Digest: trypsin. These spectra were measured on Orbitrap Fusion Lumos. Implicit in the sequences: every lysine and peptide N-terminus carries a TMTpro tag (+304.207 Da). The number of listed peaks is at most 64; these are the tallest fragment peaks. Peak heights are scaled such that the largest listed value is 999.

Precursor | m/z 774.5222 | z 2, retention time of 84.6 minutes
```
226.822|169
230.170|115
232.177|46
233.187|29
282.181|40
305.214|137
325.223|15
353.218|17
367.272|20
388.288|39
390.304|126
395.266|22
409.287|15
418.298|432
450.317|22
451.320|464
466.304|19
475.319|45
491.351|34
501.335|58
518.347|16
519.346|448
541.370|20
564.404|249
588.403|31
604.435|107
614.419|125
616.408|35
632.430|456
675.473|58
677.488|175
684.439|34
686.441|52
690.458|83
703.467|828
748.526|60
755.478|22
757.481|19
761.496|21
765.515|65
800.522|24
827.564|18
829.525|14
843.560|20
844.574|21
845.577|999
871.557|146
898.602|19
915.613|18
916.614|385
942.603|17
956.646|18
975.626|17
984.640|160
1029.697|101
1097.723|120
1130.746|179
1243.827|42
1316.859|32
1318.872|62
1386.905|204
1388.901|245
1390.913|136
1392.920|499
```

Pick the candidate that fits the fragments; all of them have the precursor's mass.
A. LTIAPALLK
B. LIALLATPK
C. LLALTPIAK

(A)

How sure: 99%
Peak identities:
282.181,IAP internal
305.214,whole tag
353.218,IAPA internal
390.304,a1
395.266,PALL internal
418.298,b1
451.320,y1
491.351,a2
501.335,b2-H2O
519.346,b2
564.404,y2
604.435,a3
614.419,b3-H2O
632.430,b3
675.473,a4
677.488,y3
703.467,b4
748.526,y4
765.515,prec-H2O++
800.522,b5
843.560,a6
845.577,y5
871.557,b6
916.614,y6
956.646,a7
984.640,b7
1029.697,y7
1097.723,b8
1130.746,y8